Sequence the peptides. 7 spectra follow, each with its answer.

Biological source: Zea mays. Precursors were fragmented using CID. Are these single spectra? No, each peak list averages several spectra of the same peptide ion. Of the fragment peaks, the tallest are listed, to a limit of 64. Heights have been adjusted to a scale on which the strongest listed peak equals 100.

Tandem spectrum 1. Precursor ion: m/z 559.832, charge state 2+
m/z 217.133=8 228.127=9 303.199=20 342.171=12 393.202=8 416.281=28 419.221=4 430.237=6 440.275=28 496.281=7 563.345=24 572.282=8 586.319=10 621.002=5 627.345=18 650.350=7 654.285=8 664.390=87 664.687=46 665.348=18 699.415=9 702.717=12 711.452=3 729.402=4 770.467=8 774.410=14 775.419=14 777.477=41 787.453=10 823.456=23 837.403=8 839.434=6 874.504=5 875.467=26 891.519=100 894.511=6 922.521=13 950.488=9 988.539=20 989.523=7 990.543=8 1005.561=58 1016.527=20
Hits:
- INNLTFLGVK (0.99)
Identified fragments: {"y3+": 303.199, "y4+": 416.281, "y5+": 563.345, "y6+": 664.390, "y7+": 777.477, "y8+": 891.519, "y9+": 1005.561, "b2+": 228.127, "b3+": 342.171, "y8-NH3+": 874.504, "y9-NH3+": 988.539, "TFLG internal": 419.221}

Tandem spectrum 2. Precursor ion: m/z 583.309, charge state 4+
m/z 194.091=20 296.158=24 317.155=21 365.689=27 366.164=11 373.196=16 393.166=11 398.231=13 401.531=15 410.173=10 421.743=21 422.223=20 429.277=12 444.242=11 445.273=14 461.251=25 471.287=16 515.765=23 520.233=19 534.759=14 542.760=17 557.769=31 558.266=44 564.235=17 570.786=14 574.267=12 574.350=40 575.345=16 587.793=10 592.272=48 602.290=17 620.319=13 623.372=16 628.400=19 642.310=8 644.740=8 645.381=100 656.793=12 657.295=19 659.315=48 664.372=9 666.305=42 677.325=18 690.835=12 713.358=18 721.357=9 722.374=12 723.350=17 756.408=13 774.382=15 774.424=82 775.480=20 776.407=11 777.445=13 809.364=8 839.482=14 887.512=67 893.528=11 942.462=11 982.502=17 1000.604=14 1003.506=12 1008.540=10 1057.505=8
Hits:
- HTLHTSPPWGSELLEAINSLK (0.90)
Identified fragments: {"y5+": 574.350, "y6+": 645.381, "y7+": 774.424, "y8+": 887.512, "y9+": 1000.604, "b6+": 677.325, "b7+": 774.382, "b9+": 1057.505, "b10++": 557.769, "y4-NH3+": 444.242, "y7-H2O+": 756.408, "b6-H2O+": 659.315, "b11-H2O++": 592.272, "b12-H2O++": 656.793, "b13-H2O++": 713.358, "b10++ iso1": 558.266, "y5+ iso1": 575.345}

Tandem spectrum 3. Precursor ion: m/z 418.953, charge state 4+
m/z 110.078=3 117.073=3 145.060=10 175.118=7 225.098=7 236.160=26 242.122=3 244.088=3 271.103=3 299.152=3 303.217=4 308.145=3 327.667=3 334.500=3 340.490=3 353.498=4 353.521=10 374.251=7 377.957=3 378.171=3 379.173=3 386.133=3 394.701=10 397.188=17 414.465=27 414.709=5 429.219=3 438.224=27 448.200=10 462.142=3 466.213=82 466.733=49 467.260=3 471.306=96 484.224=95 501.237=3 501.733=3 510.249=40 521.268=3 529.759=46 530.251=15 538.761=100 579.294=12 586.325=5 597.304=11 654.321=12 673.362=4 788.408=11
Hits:
- HSTASLGSGSDSDPAKR (0.99)
Identified fragments: {"y1+": 175.118, "y2+": 303.217, "y3+": 374.251, "y4+": 471.306, "y4++": 236.160, "y5+": 586.325, "y6+": 673.362, "y7+": 788.408, "y7++": 394.701, "y8++": 438.224, "y9++": 466.733, "y10++": 510.249, "y10+++": 340.490, "y11++": 538.761, "b2+": 225.098, "b4+": 397.188, "b5+": 484.224, "b6+": 597.304, "b6++": 299.152, "b7+": 654.321, "b7++": 327.667, "y8-H2O++": 429.219, "y10-H2O++": 501.237, "y10-NH3++": 501.733, "y11-H2O++": 529.759, "y11-NH3++": 530.251, "b3-H2O+": 308.145, "b4-H2O+": 379.173, "b5-H2O+": 466.213, "b6-H2O+": 579.294, "precursor-H2O++++": 414.465, "precursor-NH3++++": 414.709, "GS internal": 145.060}

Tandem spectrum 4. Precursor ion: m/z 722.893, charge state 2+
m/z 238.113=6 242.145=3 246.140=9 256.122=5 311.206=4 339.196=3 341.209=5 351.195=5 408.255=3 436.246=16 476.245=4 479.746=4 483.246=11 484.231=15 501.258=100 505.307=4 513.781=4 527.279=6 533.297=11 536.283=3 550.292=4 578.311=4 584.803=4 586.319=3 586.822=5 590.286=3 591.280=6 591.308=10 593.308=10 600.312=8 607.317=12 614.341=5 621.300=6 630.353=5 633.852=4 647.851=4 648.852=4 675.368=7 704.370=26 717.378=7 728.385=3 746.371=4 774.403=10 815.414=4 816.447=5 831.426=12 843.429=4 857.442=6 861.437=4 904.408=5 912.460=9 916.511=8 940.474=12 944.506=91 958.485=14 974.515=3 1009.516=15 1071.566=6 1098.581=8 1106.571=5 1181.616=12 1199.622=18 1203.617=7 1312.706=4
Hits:
- IGAPPPPSGGLPGTLN (0.99)
Identified fragments: {"y2+": 246.140, "y5+": 501.258, "y6+": 614.341, "y8+": 728.385, "y9+": 815.414, "y10+": 912.460, "y11+": 1009.516, "y12+": 1106.571, "y13+": 1203.617, "b3+": 242.145, "b4+": 339.196, "b5+": 436.246, "b6+": 533.297, "b7+": 630.353, "b8+": 717.378, "b9+": 774.403, "b10+": 831.426, "b11+": 944.506, "b13+": 1098.581, "b14+": 1199.622, "b15+": 1312.706, "y5-H2O+": 483.246, "y5-NH3+": 484.231, "b14-H2O+": 1181.616, "a4+": 311.206, "a5+": 408.255, "a6+": 505.307, "a11+": 916.511, "PGT-H2O internal": 238.113, "PGT internal": 256.122, "PPPPS internal": 476.245}

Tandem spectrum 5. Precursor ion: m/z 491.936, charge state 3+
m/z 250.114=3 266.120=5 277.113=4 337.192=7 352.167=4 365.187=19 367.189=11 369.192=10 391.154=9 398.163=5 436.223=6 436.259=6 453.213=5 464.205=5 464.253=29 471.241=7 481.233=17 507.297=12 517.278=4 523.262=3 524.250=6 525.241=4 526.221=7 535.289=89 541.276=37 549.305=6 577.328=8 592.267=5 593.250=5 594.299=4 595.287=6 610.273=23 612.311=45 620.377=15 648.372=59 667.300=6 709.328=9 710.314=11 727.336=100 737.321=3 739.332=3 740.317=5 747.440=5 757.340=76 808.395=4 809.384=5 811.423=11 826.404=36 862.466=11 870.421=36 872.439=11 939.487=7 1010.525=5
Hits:
- HAGVVALVDAATGHR (0.99)
Identified fragments: {"y3+": 369.192, "y5+": 541.276, "y6+": 612.311, "y7+": 727.336, "y8+": 826.404, "y9+": 939.487, "y10+": 1010.525, "b3+": 266.120, "b4+": 365.187, "b5+": 464.253, "b6+": 535.289, "b7+": 648.372, "b8+": 747.440, "b9+": 862.466, "y3-NH3+": 352.167, "y4-NH3+": 453.213, "y5-H2O+": 523.262, "y5-NH3+": 524.250, "y6-H2O+": 594.299, "y6-NH3+": 595.287, "y7-H2O+": 709.328, "y7-NH3+": 710.314, "y8-H2O+": 808.395, "y8-NH3+": 809.384, "b6-H2O+": 517.278, "a4+": 337.192, "a5+": 436.259, "a6+": 507.297, "a7+": 620.377}

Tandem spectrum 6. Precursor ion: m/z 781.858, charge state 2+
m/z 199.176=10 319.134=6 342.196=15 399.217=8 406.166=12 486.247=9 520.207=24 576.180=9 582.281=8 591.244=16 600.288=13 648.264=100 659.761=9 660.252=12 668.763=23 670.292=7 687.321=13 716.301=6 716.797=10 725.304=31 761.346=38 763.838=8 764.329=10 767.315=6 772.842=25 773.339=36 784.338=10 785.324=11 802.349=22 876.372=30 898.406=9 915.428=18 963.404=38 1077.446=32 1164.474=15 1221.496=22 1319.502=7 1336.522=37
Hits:
- ILDGSNSDIGANSYH (0.99)
Identified fragments: {"y2+": 319.134, "y3+": 406.166, "y4+": 520.207, "y5+": 591.244, "y6+": 648.264, "y7+": 761.346, "y8+": 876.372, "y9+": 963.404, "y10+": 1077.446, "y11+": 1164.474, "y12+": 1221.496, "y13+": 1336.522, "y13++": 668.763, "y14++": 725.304, "b3+": 342.196, "b4+": 399.217, "b5+": 486.247, "b6+": 600.288, "b7+": 687.321, "b8+": 802.349, "b9+": 915.428, "y13-NH3+": 1319.502, "y13-H2O++": 659.761, "y13-NH3++": 660.252, "y14-H2O++": 716.301, "y14-NH3++": 716.797, "b6-H2O+": 582.281, "b7-NH3+": 670.292, "b8-H2O+": 784.338, "b8-NH3+": 785.324, "b9-NH3+": 898.406, "a2+": 199.176, "precursor-H2O++": 772.842, "precursor-NH3++": 773.339}

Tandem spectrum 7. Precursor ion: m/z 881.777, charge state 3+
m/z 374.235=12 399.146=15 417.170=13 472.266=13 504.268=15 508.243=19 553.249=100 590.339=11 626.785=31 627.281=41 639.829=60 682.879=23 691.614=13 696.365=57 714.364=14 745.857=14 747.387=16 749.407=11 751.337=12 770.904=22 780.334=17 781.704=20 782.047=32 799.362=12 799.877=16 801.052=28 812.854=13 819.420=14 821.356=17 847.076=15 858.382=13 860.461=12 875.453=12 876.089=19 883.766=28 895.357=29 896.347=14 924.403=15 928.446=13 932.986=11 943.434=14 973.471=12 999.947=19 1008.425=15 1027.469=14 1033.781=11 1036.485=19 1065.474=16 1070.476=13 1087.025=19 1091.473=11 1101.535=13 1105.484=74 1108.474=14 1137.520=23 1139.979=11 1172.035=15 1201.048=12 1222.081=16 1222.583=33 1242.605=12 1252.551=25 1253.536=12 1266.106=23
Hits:
- ISGLTTQPTHELIFPIDEQMNMK (0.90)
Identified fragments: {"y6+": 780.334, "y7+": 895.357, "y8+": 1008.425, "y9+": 1105.484, "y9++": 553.249, "y10+": 1252.551, "y10++": 626.785, "y21++": 1222.081, "b5+": 472.266, "b12++": 639.829, "b13++": 696.365, "y17-NH3++": 1027.469, "precursor-NH3+++": 876.089, "LIF internal": 374.235, "y10++ iso1": 627.281, "y7+ iso1": 896.347, "y21++ iso1": 1222.583, "y10+ iso1": 1253.536}